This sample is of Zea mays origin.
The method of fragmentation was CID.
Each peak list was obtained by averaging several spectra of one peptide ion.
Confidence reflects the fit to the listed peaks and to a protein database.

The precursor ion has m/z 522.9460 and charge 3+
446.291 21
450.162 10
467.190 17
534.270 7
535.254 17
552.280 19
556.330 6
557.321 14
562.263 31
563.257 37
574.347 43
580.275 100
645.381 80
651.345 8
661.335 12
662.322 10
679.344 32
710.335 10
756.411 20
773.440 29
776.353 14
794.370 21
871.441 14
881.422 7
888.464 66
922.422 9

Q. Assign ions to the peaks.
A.
y4 446.291
y5 +Q 574.347
y6 +A 645.381
y7 +Q 773.440
y8 +D 888.464
y13^2 651.345
b5 467.190
b6 +L 580.275
b7 +V 679.344
b8 +D 794.370
b9 +Q 922.422
y5-18 556.330
y5-17 557.321
y7-17 756.411
y8-17 871.441
b5-17 450.162
b6-18 562.263
b7-18 661.335
b7-17 662.322
b8-18 776.353
a6 552.280

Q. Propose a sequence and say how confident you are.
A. QHSGGLVDQAQLVSK, 99%

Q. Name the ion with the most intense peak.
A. The peak at m/z 580.275 belongs to b6, i.e. the first 6 residues (QHSGGL), charge 1+.

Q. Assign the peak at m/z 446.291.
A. You are looking at y4 at m/z 446.291, which corresponds to the last 4 residues (LVSK), charge 1+.

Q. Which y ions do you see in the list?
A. y4, y5, y6, y7, y8 and y13.

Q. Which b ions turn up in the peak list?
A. b5, b6, b7, b8 and b9.